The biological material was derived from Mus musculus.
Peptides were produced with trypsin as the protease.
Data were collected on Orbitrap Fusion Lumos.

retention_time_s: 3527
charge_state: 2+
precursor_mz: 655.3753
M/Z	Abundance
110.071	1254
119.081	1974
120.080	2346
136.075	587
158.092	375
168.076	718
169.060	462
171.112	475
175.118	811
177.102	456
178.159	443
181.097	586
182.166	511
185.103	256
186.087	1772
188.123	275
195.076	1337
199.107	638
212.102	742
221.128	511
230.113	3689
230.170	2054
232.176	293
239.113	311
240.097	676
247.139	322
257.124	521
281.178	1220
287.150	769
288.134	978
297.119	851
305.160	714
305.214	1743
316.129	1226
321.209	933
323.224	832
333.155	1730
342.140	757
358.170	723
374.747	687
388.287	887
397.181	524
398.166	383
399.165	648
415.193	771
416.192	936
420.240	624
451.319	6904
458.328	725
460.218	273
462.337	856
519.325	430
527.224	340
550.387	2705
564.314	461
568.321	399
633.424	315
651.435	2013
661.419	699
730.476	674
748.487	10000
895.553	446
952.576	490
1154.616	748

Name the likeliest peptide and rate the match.
TQQGFPTVK[+304.2071]
Match probability: 99%
Lower-ranked matches: -

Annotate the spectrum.
- 748.487: y4
- 451.319: y1
- 230.113: b2
- 550.387: y2
- 120.080: immonium F
- 651.435: y3
- 186.087: int. QG
- 305.214: tag ion
- 333.155: int. QGF
- 415.193: b4
- 212.102: b2-18
- 358.170: b3
- 374.747: y4^2+
- 730.476: y4-18
- 199.107: int. PT
- 181.097: int. PT-18
- 397.181: b4-18
- 257.124: int. QQ
- 952.576: y6
- 171.112: int. PT-28
- 895.553: y5
- 398.166: b4-17
- 158.092: int. QG-28
- 633.424: y3-18

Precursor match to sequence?
The calculated m/z equals 655.3754; accordingly, the error equals -0.1 ppm.

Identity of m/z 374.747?
Identity of m/z 374.747: y4^2+ - the last 4 residues (PTVK), charge 2+.

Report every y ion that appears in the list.
y1, y2, y3, y4, y5 and y6.